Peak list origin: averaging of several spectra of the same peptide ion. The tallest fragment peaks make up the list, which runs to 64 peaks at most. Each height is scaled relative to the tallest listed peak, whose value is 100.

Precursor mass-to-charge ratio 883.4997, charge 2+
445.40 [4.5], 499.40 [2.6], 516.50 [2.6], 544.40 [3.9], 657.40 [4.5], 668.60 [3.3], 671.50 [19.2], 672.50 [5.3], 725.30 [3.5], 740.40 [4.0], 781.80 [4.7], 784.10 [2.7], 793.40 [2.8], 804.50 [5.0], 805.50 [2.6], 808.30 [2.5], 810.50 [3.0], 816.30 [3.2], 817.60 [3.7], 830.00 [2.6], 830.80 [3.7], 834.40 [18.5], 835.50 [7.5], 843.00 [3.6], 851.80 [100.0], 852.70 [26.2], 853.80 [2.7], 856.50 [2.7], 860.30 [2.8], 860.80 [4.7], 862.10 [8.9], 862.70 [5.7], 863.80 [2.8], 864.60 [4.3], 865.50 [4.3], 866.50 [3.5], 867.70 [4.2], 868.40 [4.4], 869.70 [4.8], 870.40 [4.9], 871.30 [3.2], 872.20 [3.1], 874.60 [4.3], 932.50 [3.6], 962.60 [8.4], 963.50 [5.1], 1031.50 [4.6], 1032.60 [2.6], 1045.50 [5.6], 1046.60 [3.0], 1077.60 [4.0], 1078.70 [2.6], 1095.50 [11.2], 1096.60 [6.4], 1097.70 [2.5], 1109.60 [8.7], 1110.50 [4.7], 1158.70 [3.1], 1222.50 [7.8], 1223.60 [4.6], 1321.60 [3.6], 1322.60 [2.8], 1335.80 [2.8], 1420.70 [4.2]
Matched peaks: 445.40 = y4, 671.50 = y6 +PE, 834.40 = y7 +Y, 962.60 = y8 +K, 1109.60 = y9 +M(+15.99), 1335.80 = y11 +LL, 544.40 = b5, 657.40 = b6 +L, 804.50 = b7 +M(+15.99), 932.50 = b8 +K, 1095.50 = b9 +Y, 1420.70 = b12 +PEV, 1077.60 = b9-H2O, 516.50 = a5, 672.50 = y6 isotope, 805.50 = b7 isotope, 835.50 = y7 isotope, 963.50 = y8 isotope, 1096.60 = b9 isotope, 1110.50 = y9 isotope
Call: FGLLLLM(+15.99)KYPEVQAK
Confidence: 0.99
Modifications: oxidation on M7
Chemical formula: C84H136N18O21S
Intensity explained: 32%
Bonds covered: 8 of 14
Order not fixed by the main ion series: F1-L4, P10-E11, Q13-K15

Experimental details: The sample under study is from Rattus norvegicus. The peptide ions were fragmented by CID. Fragment m/z values are accurate only to about 0.5.